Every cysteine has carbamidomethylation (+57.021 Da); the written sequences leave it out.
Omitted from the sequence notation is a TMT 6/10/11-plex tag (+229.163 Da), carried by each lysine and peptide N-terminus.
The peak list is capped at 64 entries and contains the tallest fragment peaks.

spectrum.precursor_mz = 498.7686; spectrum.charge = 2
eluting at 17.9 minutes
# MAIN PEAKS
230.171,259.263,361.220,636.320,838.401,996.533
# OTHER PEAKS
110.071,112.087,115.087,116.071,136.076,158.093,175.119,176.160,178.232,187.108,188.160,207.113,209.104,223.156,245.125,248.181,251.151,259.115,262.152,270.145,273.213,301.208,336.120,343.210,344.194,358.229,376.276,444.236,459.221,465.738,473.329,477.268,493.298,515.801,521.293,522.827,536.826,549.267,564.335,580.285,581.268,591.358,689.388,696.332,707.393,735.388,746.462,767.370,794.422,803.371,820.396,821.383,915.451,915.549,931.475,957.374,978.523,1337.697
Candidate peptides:
#1 AGYDVSR | near certain
Chemical formula: C40[13C]4H70N11[15N]O14
Monoisotopic mass: 995.5239 Da
Precursor mass error: -1.3 ppm
Matched intensity: 51%
Bond coverage: 6 of 6
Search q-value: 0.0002
Residues the ladder does not order: none
Peaks accounted for: immonium R-NH3 (112.087); immonium Y (136.076); y1-NH3+ (158.093); y1+ (175.119); tag ion (230.171); y2-NH3+ (245.125); y2+ (262.152); a1+ (273.213); b1+ (301.208); int. GYD (336.120); y3-H2O+ (343.210); y3-NH3+ (344.194); b2+ (358.229); y3+ (361.220); y4-NH3+ (459.221); a3+ (493.298); b3+ (521.293); b4+ (636.320); y6+ (696.332); a5+ (707.393); b5+ (735.388); prec+ (996.533)

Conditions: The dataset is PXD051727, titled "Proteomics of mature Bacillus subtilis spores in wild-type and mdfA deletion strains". organism=Bacillus subtilis PY79. Cleaved with trypsin. Measurements were performed with Orbitrap Fusion as the instrument.